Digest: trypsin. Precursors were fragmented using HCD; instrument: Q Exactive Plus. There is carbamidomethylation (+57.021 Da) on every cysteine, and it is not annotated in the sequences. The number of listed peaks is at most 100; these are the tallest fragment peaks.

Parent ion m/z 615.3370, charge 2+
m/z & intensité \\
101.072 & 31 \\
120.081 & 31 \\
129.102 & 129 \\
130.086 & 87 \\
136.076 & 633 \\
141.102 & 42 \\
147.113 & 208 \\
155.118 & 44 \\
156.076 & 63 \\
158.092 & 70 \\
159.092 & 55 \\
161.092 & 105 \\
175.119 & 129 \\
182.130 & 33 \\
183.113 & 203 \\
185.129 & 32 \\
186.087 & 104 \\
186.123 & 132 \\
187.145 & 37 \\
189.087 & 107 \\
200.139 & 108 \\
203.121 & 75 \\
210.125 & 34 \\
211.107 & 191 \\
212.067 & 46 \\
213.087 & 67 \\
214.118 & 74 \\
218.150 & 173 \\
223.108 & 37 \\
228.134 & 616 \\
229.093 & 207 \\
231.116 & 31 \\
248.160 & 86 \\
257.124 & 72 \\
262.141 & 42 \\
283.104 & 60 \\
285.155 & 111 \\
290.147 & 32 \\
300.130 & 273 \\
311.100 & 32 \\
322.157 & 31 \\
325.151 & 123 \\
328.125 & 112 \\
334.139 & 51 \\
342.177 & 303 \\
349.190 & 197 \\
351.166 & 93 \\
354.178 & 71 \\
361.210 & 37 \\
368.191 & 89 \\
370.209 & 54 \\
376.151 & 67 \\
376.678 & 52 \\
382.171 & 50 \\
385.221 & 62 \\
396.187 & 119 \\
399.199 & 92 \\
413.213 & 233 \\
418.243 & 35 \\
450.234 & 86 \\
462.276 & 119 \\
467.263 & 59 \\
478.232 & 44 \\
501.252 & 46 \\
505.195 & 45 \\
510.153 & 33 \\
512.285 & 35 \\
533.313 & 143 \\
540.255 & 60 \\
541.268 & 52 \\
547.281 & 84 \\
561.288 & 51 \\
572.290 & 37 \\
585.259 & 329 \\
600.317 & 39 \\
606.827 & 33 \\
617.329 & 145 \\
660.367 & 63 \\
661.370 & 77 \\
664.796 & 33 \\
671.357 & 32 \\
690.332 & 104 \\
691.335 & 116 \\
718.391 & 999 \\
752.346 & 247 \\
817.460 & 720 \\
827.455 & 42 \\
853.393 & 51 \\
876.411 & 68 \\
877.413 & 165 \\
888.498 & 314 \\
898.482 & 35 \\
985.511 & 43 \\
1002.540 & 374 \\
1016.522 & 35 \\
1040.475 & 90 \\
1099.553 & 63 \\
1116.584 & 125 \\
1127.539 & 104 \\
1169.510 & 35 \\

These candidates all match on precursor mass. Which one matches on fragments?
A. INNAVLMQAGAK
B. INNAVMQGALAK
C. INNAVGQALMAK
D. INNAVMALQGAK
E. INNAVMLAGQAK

INNAVGQALMAK, labeled C. Matches among the b and y ions: 11 for A, 11 for B, 15 for C, 12 for D and 12 for E.

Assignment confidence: 0.99
Ion assignments: 718.391 y7, 817.460 y8, 228.134 b2, 1002.540 y10, 888.498 y9, 342.177 b3, 300.130 int(NNA), 413.213 b4, 147.113 y1, 229.093 int(NN), 349.190 y3, 211.107 b2-NH3, 218.150 y2, 533.313 y5, 129.102 y1-H2O, 1116.584 y11, 325.151 b3-NH3, 462.276 y4, 396.187 b4-NH3, 285.155 int(NAV), 200.139 a2, 186.087 int(NA), 399.199 int(NNAV), 130.086 y1-NH3, 661.370 y6, 257.124 int(GQA), 158.092 int(NA-CO), 1099.553 y11-NH3, 385.221 a4, 370.209 int(GQAL), 985.511 y10-NH3, 512.285 b5, 210.125 b2-H2O, 606.827 precursor-NH3^2, 185.129 int(AL), 101.072 immonium Q